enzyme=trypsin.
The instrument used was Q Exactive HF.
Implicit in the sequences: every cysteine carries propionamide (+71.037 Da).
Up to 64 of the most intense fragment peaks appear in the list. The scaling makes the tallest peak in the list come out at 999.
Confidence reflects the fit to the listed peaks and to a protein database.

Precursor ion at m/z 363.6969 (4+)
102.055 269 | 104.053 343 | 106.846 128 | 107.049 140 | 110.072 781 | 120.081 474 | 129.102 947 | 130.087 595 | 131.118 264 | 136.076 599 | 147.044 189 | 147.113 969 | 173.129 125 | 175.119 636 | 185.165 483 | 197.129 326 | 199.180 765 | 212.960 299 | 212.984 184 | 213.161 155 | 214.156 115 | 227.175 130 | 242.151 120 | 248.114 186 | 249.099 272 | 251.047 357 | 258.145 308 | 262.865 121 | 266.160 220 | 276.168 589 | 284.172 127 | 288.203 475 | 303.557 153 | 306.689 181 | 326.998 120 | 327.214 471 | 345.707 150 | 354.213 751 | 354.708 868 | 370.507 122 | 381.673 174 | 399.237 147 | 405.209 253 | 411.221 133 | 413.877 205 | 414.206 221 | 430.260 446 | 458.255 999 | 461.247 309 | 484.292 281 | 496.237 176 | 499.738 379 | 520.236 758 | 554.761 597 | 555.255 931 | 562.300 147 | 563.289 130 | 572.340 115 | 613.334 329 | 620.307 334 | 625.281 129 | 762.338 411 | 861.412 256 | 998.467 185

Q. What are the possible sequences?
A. VLLQHVHEGYEK
Confidence: 99%

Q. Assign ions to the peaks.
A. y1 at 147.113; y4 at 496.237; y5 at 625.281; y6 at 762.338; y6^2 at 381.673; y7 at 861.412; y8 at 998.467; y8^2 at 499.738; y10^2 at 620.307; y10^3 at 413.877; b2 at 213.161; y1-18 at 129.102; y1-17 at 130.087; y2-18 at 258.145; y9-18^2 at 554.761; y9-17^2 at 555.255; a2 at 185.165; immonium E at 102.055; immonium H at 110.072; immonium Y at 136.076
Probable second peptide in the scan: RVAMIDETR (3+, m/z 364.19): y1 at 175.119; y2 at 276.168; b3 at 327.214; y3 at 405.209; b4 at 458.255; y4 at 520.236